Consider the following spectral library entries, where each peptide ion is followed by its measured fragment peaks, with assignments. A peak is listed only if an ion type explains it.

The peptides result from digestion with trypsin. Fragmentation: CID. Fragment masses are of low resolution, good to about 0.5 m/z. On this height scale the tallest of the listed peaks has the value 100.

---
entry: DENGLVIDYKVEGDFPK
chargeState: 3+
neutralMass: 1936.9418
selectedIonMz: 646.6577
peaks:
  847.8: 100  # y15++ or b15++
  790.6: 26  # y14++
  741.3: 10  # b7
  705.6: 67  # y12++
  692.1: 9  # y6
  656.1: 12  # y11++
  628.1: 16  # b6
  599.4: 14  # y10++
  563.4: 14  # y5
  542.1: 20  # y9++
  529.2: 9  # b5
  245.0: 17  # b2
  217.1: 4  # a2
Confidence: 0.99

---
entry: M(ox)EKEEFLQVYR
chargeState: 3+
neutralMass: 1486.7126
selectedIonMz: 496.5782
peaks:
  924.5: 7  # b7 iso1
  923.6: 14  # b7
  811.5: 8  # b6 iso1
  810.5: 49  # b6
  678.5: 19  # y5
  663.4: 9  # b5
  606.6: 11  # y9++
  575.8: 26  # b9++
  566.4: 19  # y4 iso1
  565.4: 100  # y4
  526.5: 55  # b8++
  516.3: 8  # b4-H2O
  462.4: 60  # b7++
  453.3: 25  # b7-H2O++
  438.4: 12  # y3 iso1
  437.2: 93  # y3
  338.2: 34  # y2
  283.3: 9  # y4++
Confidence: 0.99